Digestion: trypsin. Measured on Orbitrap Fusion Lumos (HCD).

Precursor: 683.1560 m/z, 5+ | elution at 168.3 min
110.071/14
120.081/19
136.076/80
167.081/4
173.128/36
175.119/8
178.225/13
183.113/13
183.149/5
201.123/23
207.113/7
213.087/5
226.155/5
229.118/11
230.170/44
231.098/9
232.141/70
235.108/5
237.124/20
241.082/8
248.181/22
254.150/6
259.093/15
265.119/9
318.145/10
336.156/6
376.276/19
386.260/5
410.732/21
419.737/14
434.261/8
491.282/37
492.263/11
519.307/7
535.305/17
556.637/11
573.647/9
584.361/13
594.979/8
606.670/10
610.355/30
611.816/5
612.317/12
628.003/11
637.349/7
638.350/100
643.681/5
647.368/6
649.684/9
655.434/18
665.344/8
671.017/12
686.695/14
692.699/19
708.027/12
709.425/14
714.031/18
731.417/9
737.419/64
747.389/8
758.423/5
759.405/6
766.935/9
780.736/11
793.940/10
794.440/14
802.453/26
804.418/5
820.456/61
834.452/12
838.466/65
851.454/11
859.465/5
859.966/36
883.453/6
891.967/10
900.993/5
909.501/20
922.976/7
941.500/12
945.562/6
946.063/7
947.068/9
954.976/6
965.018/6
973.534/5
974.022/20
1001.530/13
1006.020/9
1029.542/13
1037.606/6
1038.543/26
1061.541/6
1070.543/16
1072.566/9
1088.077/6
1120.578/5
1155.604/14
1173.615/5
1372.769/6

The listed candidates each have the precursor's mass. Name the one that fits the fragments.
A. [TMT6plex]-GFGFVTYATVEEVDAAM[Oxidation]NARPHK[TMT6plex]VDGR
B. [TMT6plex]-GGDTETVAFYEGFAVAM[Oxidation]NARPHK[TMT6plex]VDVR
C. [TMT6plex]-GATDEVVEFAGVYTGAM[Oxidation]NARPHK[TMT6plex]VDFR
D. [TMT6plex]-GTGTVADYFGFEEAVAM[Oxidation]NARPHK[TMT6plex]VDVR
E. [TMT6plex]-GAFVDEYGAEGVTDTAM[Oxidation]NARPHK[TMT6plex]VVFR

Best fit: A
b and y ion matches: 24 for A, 1 for B, 2 for C, 1 for D and 2 for E.

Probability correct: 99%
Marked peaks: 110.071: immonium H | 120.081: immonium F | 136.076: immonium Y | 173.128: internal-VT-CO | 175.119: y1+ | 183.113: internal-VT-H2O | 201.123: internal-VT | 207.113: internal-YA-CO | 229.118: internal-VE | 230.170: whole tag | 231.098: internal-EE-CO | 232.141: y2+ | 235.108: internal-YA | 237.124: internal-TY-CO | 241.082: internal-EE-H2O | 259.093: internal-EE | 265.119: internal-TY | 318.145: internal-TYA-H2O | 336.156: internal-TYA | 434.261: b2+ | 491.282: b3+ | 519.307: y7++ | 556.637: y13+++ | 594.979: y14+++ | 610.355: a4+ | 628.003: y15+++ | 638.350: b4+ | 671.017: y16+++ | 709.425: a5+ | 714.031: y17+++ | 737.419: b5+ | 780.736: y19+++ | 802.453: y13-CH4SO++ | 804.418: y20+++ | 820.456: b6-H2O+ | 834.452: y13++ | 838.466: b6+ | 859.966: y14-CH4SO++ | 883.453: y14-NH3++ | 891.967: y14++ | 909.501: y15-CH4SO++ | 941.500: y15++ | 973.534: a7+ | 974.022: y16-CH4SO++ | 1001.530: b7+ | 1006.020: y16++ | 1037.606: y7+ | 1038.543: y17-CH4SO++ | 1061.541: y17-H2O++ | 1070.543: y17++ | 1072.566: b8+ | 1155.604: b9-H2O+ | 1173.615: b9+